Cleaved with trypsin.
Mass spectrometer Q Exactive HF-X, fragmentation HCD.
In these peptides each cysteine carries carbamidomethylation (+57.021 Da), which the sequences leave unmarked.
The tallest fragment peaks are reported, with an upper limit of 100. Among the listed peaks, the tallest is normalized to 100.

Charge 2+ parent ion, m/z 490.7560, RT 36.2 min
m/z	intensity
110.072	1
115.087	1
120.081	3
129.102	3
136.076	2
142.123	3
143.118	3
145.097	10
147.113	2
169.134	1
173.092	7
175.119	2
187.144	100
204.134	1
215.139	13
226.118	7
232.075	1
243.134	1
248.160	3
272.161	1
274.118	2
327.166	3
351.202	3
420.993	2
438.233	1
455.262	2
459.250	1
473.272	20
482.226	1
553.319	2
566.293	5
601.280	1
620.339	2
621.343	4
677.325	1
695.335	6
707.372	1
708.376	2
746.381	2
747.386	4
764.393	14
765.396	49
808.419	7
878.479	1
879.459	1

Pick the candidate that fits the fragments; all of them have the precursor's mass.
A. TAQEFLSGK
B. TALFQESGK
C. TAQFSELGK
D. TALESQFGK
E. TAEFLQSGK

D fits best. Matching the b and y ions to the spectrum gives 5 for A, 6 for B, 5 for C, 8 for D and 5 for E.

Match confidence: firm, 99%
Fragment matches: [(147.113, "y1"), (204.134, "y2"), (351.202, "y3"), (566.293, "y5"), (695.335, "y6"), (808.419, "y7"), (879.459, "y8"), (173.092, "b2"), (129.102, "y1-H2O"), (677.325, "y6-H2O"), (145.097, "a2"), (120.081, "F immonium")]